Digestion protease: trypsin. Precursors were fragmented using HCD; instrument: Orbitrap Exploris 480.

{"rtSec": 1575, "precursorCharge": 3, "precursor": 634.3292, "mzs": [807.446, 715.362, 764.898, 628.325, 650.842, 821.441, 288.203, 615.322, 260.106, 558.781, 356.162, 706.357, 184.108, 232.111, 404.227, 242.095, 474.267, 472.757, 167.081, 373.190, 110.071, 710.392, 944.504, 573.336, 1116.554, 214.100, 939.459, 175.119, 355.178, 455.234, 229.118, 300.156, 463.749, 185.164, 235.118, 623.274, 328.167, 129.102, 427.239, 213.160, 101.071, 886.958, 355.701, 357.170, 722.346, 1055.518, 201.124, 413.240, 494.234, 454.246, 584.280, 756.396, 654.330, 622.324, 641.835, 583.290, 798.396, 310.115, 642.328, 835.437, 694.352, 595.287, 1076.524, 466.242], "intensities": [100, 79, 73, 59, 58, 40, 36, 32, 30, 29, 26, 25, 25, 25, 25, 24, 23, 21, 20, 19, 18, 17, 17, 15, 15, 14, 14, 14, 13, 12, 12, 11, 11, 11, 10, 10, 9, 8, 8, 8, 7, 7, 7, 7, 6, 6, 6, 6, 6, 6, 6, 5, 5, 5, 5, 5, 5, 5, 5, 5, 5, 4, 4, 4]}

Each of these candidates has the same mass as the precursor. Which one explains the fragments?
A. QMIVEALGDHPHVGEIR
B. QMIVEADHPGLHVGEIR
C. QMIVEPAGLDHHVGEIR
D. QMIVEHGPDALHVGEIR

Option A.

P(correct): 99%
What each peak is: [(807.446, "y7"), (715.362, "y13^2+"), (764.898, "y14^2+"), (628.325, "p-H2O^3+"), (650.842, "y12^2+"), (821.441, "y15^2+"), (288.203, "y2"), (615.322, "y11^2+"), (260.106, "b2"), (558.781, "y10^2+"), (356.162, "b3-NH3"), (706.357, "y13-H2O^2+"), (232.111, "a2"), (404.227, "y7^2+"), (242.095, "b2-H2O"), (474.267, "y4"), (472.757, "y8^2+"), (373.190, "b3"), (110.071, "immonium H"), (710.392, "y6"), (944.504, "y8"), (573.336, "y5"), (1116.554, "y10"), (939.459, "b9-H2O"), (175.119, "y1"), (355.178, "b3-H2O"), (455.234, "b4-NH3"), (229.118, "int VE"), (300.156, "int VEA"), (463.749, "y8-H2O^2+"), (185.164, "int IV-CO"), (235.118, "int HP"), (213.160, "int IV"), (101.071, "a1"), (886.958, "y16^2+"), (355.701, "y6^2+"), (201.124, "int VE-CO"), (413.240, "int IVEA"), (454.246, "b4-H2O"), (584.280, "b5-NH3"), (654.330, "b6-H2O"), (641.835, "y12-H2O^2+"), (583.290, "b5-H2O"), (310.115, "int GDH"), (642.328, "y12-NH3^2+"), (1076.524, "b10-H2O")]